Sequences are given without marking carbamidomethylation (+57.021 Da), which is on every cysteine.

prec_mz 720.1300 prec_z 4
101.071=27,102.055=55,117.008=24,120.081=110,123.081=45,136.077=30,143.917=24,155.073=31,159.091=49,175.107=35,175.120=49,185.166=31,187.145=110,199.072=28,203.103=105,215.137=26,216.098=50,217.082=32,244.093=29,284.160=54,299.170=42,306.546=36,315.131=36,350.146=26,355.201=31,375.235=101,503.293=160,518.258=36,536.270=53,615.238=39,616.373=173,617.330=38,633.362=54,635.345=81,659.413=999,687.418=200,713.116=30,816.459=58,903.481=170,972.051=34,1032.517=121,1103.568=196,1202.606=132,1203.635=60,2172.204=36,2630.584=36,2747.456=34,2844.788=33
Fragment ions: y1 at 175.120; y3 at 375.235; y4 at 503.293; y5 at 616.373; y6 at 687.418; y7 at 816.459; y8 at 903.481; y9 at 1032.517; y10 at 1103.568; b2 at 203.103; b5 at 536.270; b6 at 635.345; b3-H2O at 284.160; b4-H2O at 355.201; b5-H2O at 518.258; b6-H2O at 617.330; a2 at 175.107; int(ES-H2O) at 199.072; int(SQ) at 216.098; int(ES) at 217.082; int(NE) at 244.093; int(GQL) at 299.170; int(NEA) at 315.131; Imm-Q at 101.071; Imm-E at 102.055; Imm-Y at 136.077
Possible peptides:
#1 TTVAYVINEASQGQLVVAESEALQSLR via the M+1 peak | 50%
#2 TTVAYVIN(+0.98)EASQGQLVVAESEALQSLR | 15%
#3 TTVAYVINEASQ(+0.98)GQLVVAESEALQSLR | 10%
#4 TTVAYVINEASQGQ(+0.98)LVVAESEALQSLR | 10%
Source protein: Mitogen-activated protein kinase kinase kinase 5 (MAP3K5, Q99683) | Residues: 91-117 | Measured neutral mass: 2876.491 Da (M+1 peak)

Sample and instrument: Taxon: Homo sapiens. Cleavage enzyme: trypsin. These are HCD spectra.